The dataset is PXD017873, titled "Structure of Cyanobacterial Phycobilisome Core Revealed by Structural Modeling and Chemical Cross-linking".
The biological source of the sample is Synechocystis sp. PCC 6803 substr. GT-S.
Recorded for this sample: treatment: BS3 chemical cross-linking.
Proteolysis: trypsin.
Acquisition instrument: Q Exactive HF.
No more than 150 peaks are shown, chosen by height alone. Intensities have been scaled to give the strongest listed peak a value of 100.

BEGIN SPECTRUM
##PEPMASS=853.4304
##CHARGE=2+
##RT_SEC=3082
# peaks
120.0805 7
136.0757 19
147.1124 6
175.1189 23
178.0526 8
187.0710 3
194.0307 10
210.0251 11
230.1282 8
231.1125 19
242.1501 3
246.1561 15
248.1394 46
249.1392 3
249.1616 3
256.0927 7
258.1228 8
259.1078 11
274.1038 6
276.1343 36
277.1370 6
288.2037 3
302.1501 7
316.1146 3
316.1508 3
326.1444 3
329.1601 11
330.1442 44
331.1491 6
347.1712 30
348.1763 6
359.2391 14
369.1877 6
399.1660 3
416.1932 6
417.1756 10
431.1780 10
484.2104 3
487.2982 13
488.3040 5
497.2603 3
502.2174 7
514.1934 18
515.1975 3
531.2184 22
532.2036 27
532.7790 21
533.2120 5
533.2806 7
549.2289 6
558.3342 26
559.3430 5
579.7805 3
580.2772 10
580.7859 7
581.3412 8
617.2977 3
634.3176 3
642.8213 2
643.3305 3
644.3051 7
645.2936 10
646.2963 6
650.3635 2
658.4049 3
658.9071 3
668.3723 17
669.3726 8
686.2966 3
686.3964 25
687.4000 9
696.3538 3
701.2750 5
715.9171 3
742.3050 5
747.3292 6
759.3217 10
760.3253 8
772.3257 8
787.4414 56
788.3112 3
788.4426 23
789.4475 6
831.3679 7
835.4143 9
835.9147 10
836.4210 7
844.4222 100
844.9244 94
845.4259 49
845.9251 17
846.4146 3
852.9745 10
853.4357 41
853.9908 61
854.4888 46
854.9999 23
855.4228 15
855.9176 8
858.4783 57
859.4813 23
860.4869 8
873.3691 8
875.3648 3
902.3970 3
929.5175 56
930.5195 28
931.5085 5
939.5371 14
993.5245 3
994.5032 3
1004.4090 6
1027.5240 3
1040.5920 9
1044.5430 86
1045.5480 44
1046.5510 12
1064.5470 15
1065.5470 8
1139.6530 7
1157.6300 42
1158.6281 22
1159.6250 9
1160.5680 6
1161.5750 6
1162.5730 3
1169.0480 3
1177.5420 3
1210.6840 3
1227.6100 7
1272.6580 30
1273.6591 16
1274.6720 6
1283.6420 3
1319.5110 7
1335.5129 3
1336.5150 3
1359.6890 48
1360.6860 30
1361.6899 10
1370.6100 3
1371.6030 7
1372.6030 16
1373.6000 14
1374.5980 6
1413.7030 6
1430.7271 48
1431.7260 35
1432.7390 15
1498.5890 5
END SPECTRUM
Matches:
* QFASDLDAATQAQLAR (high)
Modifications: none | Formula: C72H116N22O26 | Matched intensity: 67% | Bond coverage: 14 of 15 | Source protein: ATP synthase subunit alpha (atpA, P27179) | Location: 398-413 | Cleavage: one end was not made by the enzyme | Stretches of unproven order: Q1-F2
Fragment matches:
844.4222 → parent-H2O²⁺
844.9244 → parent-H2O²⁺ 13C
1044.5430 → y10
858.4783 → y8
929.5175 → y9
787.4414 → y7
845.4259 → parent-H2O²⁺ 13C2
1359.6890 → y13
1430.7271 → y14
248.1394 → a2
330.1442 → b3-NH3
1045.5480 → y10 13C
1157.6300 → y11
276.1343 → b2
1431.7260 → y14 13C
1360.6860 → y13 13C
1272.6580 → y12
347.1712 → b3
930.5195 → y9 13C
532.2036 → b5-NH3
558.3342 → y5
686.3964 → y6
859.4813 → y8 13C
788.4426 → y7 13C
175.1189 → y1
531.2184 → b5-H2O
1158.6281 → y11 13C
845.9251 → parent-H2O²⁺ 13C3
1273.6591 → y12 13C
246.1561 → y2
1432.7390 → y14 13C2
359.2391 → y3
487.2982 → y4
1046.5510 → y10 13C2
329.1601 → b3-H2O
259.1078 → b2-NH3
417.1756 → b4-NH3
431.1780 → int SDLD
1361.6899 → y13 13C2
645.2936 → b6-NH3
1159.6250 → y11 13C2
687.4000 → y6 13C
258.1228 → b2-H2O
860.4869 → y8 13C2
256.0927 → int ASD-H2O
120.0805 → Imm-F
644.3051 → b6-H2O
789.4475 → y7 13C2
274.1038 → int ASD
1413.7030 → y14-NH3
331.1491 → b3-NH3 13C
549.2289 → b5
646.2963 → b6-NH3 13C
1274.6720 → y12 13C2
277.1370 → b2 13C
348.1763 → b3 13C
416.1932 → b4-H2O
559.3430 → y5 13C
533.2120 → b5-NH3 13C
488.3040 → y4 13C
187.0710 → int DA
902.3970 → b9-NH3
1027.5240 → y10-NH3
242.1501 → int QL
316.1508 → int SDL